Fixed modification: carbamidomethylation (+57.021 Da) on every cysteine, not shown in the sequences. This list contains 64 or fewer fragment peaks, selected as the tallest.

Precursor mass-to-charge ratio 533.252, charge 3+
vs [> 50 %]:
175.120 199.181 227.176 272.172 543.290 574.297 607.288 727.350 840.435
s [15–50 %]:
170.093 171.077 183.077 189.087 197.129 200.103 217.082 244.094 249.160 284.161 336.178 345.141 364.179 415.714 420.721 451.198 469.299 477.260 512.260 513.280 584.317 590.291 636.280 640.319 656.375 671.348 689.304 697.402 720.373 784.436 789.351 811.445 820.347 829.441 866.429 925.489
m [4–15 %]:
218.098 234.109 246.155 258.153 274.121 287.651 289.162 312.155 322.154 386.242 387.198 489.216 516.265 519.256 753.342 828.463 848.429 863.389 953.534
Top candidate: HHDVFVGSEASDAAR - probable, 90%
Chemical formula: C67H100N22O24
Theoretical neutral mass: 1596.7281 Da
Share of listed intensity explained: 10%
Measured neutral mass: 1596.734 Da
Peak annotations:
- y1, 175.120
- y2, 246.155
- b4, 489.216
- y5, 519.256
- y6, 590.291
- b5, 636.280
- y8-NH3, 789.351
- y9, 863.389
Apparently also in the isolation window: TDQLGVEM[Oxidation]R (2+, m/z 532.75): b2 217.082, y2 322.154, b3 345.141, y3 451.198, y5 607.288, y6 720.373, y7 848.429

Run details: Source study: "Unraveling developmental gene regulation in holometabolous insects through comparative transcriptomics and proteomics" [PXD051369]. The sample analysed here came from Bombyx mori. Developmental time course of the silkworm Bombyx mori covering egg, larval, pupal and adult stages, profiled by paired proteomics and 3' RNA-seq from the same whole-animal samples. Five pooled replicates per timepoint were measured by label-free single-shot proteomics to characterise stage-specific protein dynamics and compare them with transcripts and with Drosophila melanogaster. enzyme=trypsin. Setup: Orbitrap Exploris 480, HCD.